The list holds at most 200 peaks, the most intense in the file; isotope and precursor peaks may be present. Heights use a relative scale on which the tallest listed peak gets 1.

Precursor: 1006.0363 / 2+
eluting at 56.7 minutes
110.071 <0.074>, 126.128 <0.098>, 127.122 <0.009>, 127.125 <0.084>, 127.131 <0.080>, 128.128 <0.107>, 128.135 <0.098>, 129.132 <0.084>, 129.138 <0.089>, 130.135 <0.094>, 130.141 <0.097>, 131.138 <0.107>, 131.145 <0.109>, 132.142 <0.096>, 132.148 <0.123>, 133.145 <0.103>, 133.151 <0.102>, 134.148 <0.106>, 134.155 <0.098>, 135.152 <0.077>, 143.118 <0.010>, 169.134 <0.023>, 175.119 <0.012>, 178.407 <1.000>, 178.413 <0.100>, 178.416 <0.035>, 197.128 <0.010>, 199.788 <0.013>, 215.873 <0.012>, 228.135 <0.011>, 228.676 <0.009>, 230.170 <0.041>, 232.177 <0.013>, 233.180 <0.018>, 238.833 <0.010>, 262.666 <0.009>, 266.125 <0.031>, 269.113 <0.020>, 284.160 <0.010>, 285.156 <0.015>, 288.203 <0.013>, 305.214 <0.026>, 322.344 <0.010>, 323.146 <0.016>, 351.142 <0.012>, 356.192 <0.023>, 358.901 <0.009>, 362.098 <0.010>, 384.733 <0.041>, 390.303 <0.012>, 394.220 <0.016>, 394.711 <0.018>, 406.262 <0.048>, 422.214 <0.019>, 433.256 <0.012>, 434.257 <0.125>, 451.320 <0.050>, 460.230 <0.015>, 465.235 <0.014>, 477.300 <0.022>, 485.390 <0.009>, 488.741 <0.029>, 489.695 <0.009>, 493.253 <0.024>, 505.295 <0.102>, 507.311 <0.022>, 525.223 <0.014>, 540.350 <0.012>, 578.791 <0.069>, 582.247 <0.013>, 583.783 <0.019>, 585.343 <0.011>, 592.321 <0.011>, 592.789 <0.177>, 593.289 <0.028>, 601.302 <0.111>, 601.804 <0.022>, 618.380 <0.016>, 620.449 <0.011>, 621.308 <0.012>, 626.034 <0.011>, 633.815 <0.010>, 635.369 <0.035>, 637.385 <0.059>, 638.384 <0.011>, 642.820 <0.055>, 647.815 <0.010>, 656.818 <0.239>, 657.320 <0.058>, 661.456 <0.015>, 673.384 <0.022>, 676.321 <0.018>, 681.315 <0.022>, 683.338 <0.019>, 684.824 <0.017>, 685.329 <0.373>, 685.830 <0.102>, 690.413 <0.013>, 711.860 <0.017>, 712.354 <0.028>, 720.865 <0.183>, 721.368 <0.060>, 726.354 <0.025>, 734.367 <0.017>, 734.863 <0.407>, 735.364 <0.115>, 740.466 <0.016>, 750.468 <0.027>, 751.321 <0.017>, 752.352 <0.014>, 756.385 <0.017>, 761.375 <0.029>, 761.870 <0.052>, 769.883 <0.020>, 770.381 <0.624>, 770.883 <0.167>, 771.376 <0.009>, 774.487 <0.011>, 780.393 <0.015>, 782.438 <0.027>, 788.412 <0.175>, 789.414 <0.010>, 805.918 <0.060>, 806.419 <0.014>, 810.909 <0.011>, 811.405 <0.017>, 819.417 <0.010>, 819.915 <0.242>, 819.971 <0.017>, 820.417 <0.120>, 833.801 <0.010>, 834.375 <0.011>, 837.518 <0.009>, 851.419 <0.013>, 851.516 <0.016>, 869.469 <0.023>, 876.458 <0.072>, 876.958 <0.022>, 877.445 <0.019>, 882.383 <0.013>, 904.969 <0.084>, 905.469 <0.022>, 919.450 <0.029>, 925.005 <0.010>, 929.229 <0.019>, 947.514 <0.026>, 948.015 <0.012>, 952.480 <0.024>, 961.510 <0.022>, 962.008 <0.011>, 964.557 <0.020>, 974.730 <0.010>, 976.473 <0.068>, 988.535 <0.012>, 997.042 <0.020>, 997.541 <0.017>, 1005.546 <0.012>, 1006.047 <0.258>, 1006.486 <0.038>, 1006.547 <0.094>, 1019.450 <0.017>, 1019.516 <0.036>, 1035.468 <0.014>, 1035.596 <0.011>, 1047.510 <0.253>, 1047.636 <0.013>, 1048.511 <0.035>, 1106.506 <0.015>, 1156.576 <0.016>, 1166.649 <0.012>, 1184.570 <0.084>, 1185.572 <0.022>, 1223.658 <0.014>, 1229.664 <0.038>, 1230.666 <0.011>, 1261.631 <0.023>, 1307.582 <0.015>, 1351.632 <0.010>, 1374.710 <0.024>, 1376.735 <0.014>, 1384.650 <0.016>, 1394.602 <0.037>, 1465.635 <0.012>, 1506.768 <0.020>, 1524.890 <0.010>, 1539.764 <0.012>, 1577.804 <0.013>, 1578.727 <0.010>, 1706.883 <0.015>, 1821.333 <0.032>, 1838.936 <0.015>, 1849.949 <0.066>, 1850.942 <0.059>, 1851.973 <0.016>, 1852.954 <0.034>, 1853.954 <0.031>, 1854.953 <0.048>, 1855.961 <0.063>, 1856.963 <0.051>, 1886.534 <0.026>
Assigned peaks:
* 964.557 = y10+
* 1035.596 = y11+
* 1223.658 = y13+
* 1506.768 = y16+
* 1577.804 = y17+
* 434.257 = b1+
* 505.295 = b2+
* 673.384 = b4+
* 788.412 = b5+
* 919.450 = b6+
* 976.473 = b7+
* 1047.510 = b8+
* 1184.570 = b9+
* 592.789 = b9++
* 656.818 = b10++
* 685.329 = b11++
* 734.863 = b12++
* 1539.764 = b13+
* 770.381 = b13++
* 819.915 = b14++
* 876.458 = b15++
* 904.969 = b16++
* 961.510 = b17++
* 583.783 = b9-H2O++
* 647.815 = b10-H2O++
* 1351.632 = b11-H2O+
* 676.321 = b11-H2O++
* 726.354 = b12-NH3++
* 761.375 = b13-H2O++
* 761.870 = b13-NH3++
* 810.909 = b14-H2O++
* 811.405 = b14-NH3++
* 406.262 = a1+
* 477.300 = a2+
* 1019.516 = a8+
* 1156.576 = a9+
* 228.135 = int. GVA
* 266.125 = int. HQ
* 285.156 = int. QGV
* 323.146 = int. HQG
* 356.192 = int. QGVA
* 422.214 = int. HQGV
* 110.071 = imm(H)
* 305.214 = intact tag
* 126.128 = reporter
* 127.122 = reporter
* 127.125 = reporter
* 127.131 = reporter
* 128.128 = reporter
* 128.135 = reporter
* 129.132 = reporter
* 129.138 = reporter
* 130.135 = reporter
* 130.141 = reporter
* 131.138 = reporter
* 131.145 = reporter
* 132.142 = reporter
* 132.148 = reporter
* 133.145 = reporter
* 133.151 = reporter
* 134.148 = reporter
* 134.155 = reporter
* 135.152 = reporter
* 593.289 = b9++ isotope
* 657.320 = b10++ isotope
* 685.830 = b11++ isotope
* 735.364 = b12++ isotope
* 770.883 = b13++ isotope
* 789.414 = b5+ isotope
* 820.417 = b14++ isotope
* 876.958 = b15++ isotope
* 905.469 = b16++ isotope
* 962.008 = b17++ isotope
* 1048.511 = b8+ isotope
* 1185.572 = b9+ isotope
Putative IDs: {"[+304.2071]-EAPADMGAHQGVAVLGIA": "99%"}
Mods: a TMTpro tag on the N-terminus; Matched intensity: 59%; Cleavages seen: 16 of 17; Protein's organism: Homo sapiens; Cleavage: one end was not made by the enzyme

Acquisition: Source species: Homo sapiens. Proteolysis: trypsin. Spectra were recorded on Orbitrap Fusion Lumos using HCD fragmentation.